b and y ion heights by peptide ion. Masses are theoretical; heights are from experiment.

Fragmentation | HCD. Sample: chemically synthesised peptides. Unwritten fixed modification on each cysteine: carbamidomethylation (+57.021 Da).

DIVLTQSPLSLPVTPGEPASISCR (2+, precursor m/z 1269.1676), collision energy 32
175.119 [3] y1+
229.118 [19] b2+
328.187 [37] b3+
335.150 [3] y2+
422.182 [14] y3+
441.271 [16] b4+
535.266 [3] y4+
542.318 [12] b5+
622.298 [6] y5+
670.377 [4] b6+
685.840 [2] y13++
757.409 [21] b7+
790.388 [37] y7+
854.462 [2] b8+
890.967 [2] y17++
919.430 [2] y8+
967.546 [2] b9+
976.452 [3] y9+
1054.578 [3] b10+
1073.504 [55] y10+
1167.662 [2] b11+
1174.552 [21] y11+
1273.620 [2] y12+
1370.673 [100] y13+
1483.757 [10] y14+
1570.789 [7] y15+
1683.873 [1] y16+
1780.926 [16] y17+
1867.958 [6] y18+

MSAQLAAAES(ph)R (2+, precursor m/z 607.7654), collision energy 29
175.119 [31] y1+
219.080 [40] b2+
290.117 [17] b3+
418.175 [45] b4+
531.260 [26] b5+
542.197 [34] y4+
602.297 [10] b6+
613.234 [57] y5+
684.271 [100] y6+
797.355 [70] y7+
873.413 [39] b9+
996.451 [21] y9+
1083.483 [20] y10+

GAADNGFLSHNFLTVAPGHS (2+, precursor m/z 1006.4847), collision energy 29
243.109 [21] y2+
300.130 [6] y3+
397.183 [100] y4+
468.220 [38] y5+
567.289 [4] y6+
668.336 [8] y7+
763.891 [3] y14++
781.420 [4] y8+
792.402 [1] y15++
833.379 [1] b9+
849.423 [6] y16++
906.937 [1] y17++
928.489 [4] y9+
942.455 [4] y18++
953.963 [7] b19++
970.438 [6] b10+
1042.532 [4] y10+
1084.481 [4] b11+
1179.591 [6] y11+
1231.549 [6] b12+
1266.623 [10] y12+
1344.633 [8] b13+
1379.707 [6] y13+
1445.681 [4] b14+
1526.775 [7] y14+
1544.749 [12] b15+
1615.786 [24] b16+